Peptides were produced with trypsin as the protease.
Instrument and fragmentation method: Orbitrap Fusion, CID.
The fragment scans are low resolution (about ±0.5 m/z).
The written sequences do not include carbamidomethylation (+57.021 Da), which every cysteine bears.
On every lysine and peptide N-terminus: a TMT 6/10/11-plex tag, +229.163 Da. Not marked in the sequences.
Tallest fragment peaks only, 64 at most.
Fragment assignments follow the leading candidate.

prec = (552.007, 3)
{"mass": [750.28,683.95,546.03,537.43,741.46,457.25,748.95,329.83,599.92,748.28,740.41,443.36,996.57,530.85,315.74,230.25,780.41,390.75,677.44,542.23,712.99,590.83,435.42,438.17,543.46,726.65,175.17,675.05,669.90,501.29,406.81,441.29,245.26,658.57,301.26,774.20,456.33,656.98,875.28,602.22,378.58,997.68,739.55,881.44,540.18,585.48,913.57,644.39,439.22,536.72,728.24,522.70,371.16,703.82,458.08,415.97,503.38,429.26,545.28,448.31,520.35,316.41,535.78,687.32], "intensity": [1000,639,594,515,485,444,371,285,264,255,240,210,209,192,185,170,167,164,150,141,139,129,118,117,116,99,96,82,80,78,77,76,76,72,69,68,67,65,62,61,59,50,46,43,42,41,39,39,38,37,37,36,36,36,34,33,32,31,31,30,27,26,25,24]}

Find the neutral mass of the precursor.
Subtract 1.00728 from the m/z and multiply the result by 3: 1652.999 Da.

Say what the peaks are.
  175.17 y1
  301.26 b1
  329.83 b2++
  371.16 y7++
  406.81 b4++
  438.17 y4-H2O
  439.22 y4-H2O isotope
  456.33 y4
  457.25 b5++
  546.03 precursor-H2O+++
  590.83 b8-H2O++
  599.92 b8++
  644.39 y6
  658.57 b2
  675.05 b10-H2O++
  677.44 y11++
  683.95 b10++
  740.41 b11++
  741.46 y7
  913.57 b5
  996.57 y10
  997.68 y10 isotope

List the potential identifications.
AKPGTPTSPAIR
Chance of being right: 0.99
Other candidates: -